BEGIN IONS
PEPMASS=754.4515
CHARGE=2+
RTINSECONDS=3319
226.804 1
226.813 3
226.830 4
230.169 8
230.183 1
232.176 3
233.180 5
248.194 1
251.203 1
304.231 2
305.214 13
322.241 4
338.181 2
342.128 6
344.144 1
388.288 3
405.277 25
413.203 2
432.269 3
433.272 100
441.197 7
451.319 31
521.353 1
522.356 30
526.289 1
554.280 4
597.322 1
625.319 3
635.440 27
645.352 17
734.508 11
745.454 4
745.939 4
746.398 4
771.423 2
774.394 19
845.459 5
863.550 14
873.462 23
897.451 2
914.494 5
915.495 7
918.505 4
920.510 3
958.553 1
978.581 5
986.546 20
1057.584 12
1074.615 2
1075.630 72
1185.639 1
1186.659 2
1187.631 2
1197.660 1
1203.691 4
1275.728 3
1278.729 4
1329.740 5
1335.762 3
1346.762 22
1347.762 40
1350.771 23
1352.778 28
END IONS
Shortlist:
* [+304.2071]-QPDEVLAK[+304.2071], 99%
Chemical formula: C55[13C]14H116N12[15N]4O20
Calculated mass: 1506.8903 Da
Share of listed intensity explained: 67%
Backbone bonds with an ion: 7 of 7
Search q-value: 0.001
Species: Bdellovibrio bacteriovorus
Ion assignments:
305.214  cleaved tag
342.128  int PDE
344.144  int DEV
405.277  a1
433.272  b1
441.197  int PDEV
451.319  y1
522.356  y2
554.280  int PDEVL
625.319  int PDEVLA
635.440  y3
645.352  b3
734.508  y4
745.939  precursor-NH3 2+
746.398  a4
774.394  b4
863.550  y5
873.462  b5
958.553  a6
978.581  y6
986.546  b6
1057.584  b7
1075.630  y7

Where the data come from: Derived from Bdellovibrio bacteriovorus HD100. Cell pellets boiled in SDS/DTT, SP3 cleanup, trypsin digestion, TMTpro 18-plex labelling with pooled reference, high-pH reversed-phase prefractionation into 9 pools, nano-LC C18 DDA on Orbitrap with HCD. Conditions of this sample: strain: HD100 and K-12 MG1655; material: cell pellet; genotype: wild type; medium: Ca/HEPES buffer. Enzyme: trypsin. Source instrument: Orbitrap Fusion Lumos.